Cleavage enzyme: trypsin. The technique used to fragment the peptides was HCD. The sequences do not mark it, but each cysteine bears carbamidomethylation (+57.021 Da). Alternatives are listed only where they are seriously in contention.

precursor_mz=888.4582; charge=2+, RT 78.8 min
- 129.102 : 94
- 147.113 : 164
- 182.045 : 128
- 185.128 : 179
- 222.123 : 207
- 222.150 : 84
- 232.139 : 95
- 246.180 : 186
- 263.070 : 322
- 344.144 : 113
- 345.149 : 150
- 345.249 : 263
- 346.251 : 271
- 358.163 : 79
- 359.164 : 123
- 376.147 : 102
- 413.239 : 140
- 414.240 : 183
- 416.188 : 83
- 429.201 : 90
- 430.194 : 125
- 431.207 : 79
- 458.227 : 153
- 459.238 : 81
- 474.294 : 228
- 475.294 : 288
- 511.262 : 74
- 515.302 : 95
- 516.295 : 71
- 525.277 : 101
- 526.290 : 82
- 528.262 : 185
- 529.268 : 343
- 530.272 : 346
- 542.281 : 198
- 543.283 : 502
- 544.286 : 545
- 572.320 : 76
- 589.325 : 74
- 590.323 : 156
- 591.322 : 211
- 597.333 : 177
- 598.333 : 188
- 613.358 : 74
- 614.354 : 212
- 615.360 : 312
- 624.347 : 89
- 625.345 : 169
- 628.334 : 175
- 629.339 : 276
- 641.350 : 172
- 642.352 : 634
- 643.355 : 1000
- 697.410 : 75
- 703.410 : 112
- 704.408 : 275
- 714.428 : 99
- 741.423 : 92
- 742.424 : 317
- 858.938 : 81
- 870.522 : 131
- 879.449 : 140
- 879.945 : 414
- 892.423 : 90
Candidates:
1. RPLPETSIYNFPEGR [40%]
2. something unlisted [60%]
Fragment ions: y2 = 232.139; y4 = 458.227; precursor-H2O++ = 879.449; precursor-NH3++ = 879.945